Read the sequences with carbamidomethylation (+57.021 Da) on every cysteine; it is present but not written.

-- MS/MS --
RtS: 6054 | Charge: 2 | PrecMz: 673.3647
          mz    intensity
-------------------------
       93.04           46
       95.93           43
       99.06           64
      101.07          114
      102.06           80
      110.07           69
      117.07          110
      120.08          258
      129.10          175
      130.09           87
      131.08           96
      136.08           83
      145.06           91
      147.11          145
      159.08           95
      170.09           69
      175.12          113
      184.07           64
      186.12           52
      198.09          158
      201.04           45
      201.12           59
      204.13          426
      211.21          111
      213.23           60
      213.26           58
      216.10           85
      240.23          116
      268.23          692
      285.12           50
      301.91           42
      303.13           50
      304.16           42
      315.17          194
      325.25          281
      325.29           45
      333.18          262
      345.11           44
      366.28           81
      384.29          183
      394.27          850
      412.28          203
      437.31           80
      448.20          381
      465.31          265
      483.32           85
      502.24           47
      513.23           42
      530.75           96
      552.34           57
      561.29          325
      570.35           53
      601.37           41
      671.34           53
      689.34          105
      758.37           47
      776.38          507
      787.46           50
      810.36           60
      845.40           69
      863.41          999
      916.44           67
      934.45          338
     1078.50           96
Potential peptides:
1. (+210.20)-GGSASSQLDEGK [90%]
Elemental formula: C58H100N14O22
Calculated mass: 1344.7137 Da
Source protein: Protein Niban 1 (NIBAN1, Q9BZQ8)
Location: 2-13
Observed mass: 1344.715 Da
Order taken from the database: none
Peaks accounted for:
  147.11 y1
  204.13 y2
  333.18 y3
  448.20 y4
  561.29 y5
  689.34 y6
  776.38 y7
  863.41 y8
  934.45 y9
  1078.50 y11
  268.23 b1
  325.25 b2
  412.28 b3
  483.32 b4
  570.35 b5
  129.10 y1-18
  130.09 y1-17
  186.12 y2-18
  315.17 y3-18
  671.34 y6-18
  758.37 y7-18
  845.40 y8-18
  916.44 y9-18
  502.24 y10-18^2
  530.75 y11-18^2
  394.27 b3-18
  465.31 b4-18
  552.34 b5-18
  240.23 a1
  384.29 a3
  117.07 int GS-28
  131.08 int SA-28
  145.06 int GS
  159.08 int SA
  198.09 int SQ-18
  216.10 int SQ
  285.12 int SSQ-18
  303.13 int SSQ
  101.07 immonium Q
  102.06 immonium E

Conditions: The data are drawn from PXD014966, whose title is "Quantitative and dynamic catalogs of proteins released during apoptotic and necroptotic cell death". The sample was sourced from Homo sapiens. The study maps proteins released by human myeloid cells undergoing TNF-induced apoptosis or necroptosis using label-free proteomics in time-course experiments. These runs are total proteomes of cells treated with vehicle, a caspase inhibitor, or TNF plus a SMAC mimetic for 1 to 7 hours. Experimental condition: time: 3 h; method: label-free. The enzyme used for digestion was trypsin. Fragmentation used: HCD.